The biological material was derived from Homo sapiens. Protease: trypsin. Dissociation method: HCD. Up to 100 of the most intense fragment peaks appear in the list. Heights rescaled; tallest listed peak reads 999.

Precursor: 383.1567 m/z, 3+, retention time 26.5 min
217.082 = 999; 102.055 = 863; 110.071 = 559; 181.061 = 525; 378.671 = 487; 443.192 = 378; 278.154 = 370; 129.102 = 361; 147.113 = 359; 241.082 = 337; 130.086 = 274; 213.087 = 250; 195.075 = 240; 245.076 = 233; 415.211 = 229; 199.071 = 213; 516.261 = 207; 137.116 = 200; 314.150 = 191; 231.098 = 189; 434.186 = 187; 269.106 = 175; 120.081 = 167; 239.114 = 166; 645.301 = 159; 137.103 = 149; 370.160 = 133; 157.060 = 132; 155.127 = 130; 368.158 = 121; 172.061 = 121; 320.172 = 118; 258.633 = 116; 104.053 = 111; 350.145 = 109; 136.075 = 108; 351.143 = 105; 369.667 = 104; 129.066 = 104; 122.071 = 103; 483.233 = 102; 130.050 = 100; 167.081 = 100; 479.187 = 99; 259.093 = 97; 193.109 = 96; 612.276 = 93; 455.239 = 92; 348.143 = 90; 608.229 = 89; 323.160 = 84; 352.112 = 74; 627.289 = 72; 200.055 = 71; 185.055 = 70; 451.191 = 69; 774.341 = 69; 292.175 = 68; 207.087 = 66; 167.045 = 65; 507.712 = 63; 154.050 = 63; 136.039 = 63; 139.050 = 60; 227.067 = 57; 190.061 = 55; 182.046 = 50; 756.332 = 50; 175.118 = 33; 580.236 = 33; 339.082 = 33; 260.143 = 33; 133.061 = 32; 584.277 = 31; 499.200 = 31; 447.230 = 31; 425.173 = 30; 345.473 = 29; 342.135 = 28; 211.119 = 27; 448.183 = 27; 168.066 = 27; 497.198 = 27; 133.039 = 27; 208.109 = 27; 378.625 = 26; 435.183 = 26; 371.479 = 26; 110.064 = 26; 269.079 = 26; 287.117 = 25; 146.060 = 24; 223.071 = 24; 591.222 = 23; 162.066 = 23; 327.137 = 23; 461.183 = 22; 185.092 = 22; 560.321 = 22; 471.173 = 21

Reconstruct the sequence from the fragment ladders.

Precursor record: m/z 383.1567 | charge 3+ | neutral mass 1146.448 Da.

Start at 19.018 (water plus a proton) and follow the y series from the C-terminus:
y1 147.113: +128.095 = K
y2 278.154: +131.041 = M
y3 415.211: +137.057 = H
y4 516.261: +101.050 = T
y5 645.301: +129.040 = E
y6 774.341: +129.040 = E
MH+ - last y ion: 373.11 = an unresolved gap

From these steps alone: <gap 373.11>EETHMK.

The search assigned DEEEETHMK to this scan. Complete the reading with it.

DEE weighs 373.112, for the gap of 373.11.
Peptide mass: 1146.450 Da (calculated).

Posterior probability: 99%
Fragment matches:
ion	m/z
E immonium	102.055
M immonium	104.053
H immonium	110.071
y1-H2O+	129.102
y1-NH3+	130.086
y1+	147.113
y3++	208.109
a2+	217.082
b2-H2O+	227.067
b2+	245.076
y4++	258.633
y2-H2O+	260.143
y2+	278.154
y5-H2O++	314.150
internal ETH-H2O	350.145
internal ETH	368.158
y6-H2O++	378.671
y3+	415.211
y7-H2O++	443.192
internal EETH	497.198
internal ETHM	499.200
y8-H2O++	507.712
y4+	516.261
y5-H2O+	627.289
y5+	645.301
y6-H2O+	756.332
y6+	774.341